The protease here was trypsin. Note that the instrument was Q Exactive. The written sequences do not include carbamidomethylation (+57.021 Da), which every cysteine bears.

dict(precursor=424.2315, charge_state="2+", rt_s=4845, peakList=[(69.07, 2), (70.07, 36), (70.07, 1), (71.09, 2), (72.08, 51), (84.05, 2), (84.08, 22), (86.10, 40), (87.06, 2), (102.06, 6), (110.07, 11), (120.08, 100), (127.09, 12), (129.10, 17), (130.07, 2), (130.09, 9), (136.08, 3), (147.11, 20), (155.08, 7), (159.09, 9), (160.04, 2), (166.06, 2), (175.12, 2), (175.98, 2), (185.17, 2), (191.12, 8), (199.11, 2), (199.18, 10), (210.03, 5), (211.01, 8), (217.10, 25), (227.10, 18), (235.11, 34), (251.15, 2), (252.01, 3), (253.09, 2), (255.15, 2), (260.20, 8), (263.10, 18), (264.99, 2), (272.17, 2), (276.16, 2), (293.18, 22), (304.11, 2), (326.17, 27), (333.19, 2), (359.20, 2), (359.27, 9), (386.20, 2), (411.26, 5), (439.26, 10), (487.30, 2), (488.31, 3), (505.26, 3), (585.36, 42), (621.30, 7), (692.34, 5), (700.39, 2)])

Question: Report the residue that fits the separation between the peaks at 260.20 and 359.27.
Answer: The distance between the peaks is 99.07, which fits the residue mass of valine (V), 99.07.

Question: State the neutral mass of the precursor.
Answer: A neutral mass of 846.448 Da follows from (m/z − 1.00728) × 2.

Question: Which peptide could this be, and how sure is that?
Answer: FDPEVLK [0.99]

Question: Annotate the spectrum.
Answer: 120.08 imm F; 72.08 imm V; 585.36 y5; 86.10 imm L/I; 70.07 imm P; 235.11 a2; 326.17 int PEV; 84.08 imm K-NH3; 293.18 y5++; 147.11 y1; 227.10 int PE; 263.10 b2; 129.10 y1-H2O; 439.26 int PEVL; 130.09 y1-NH3; 359.27 y3; 260.20 y2; 102.06 imm E; 488.31 y4; 700.39 y6; 199.11 int PE-CO; 84.05 imm E-H2O

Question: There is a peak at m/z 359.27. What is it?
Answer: Assignment for m/z 359.27: y3, i.e. the last 3 residues (VLK), charge 1+.

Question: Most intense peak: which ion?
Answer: The peak at m/z 120.08 is the ion imm F, which here means the immonium ion of phenylalanine.

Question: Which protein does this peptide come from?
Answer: Eukaryotic translation initiation factor 3 subunit C (eIF3c, A1ZAX1), residues 491 to 497.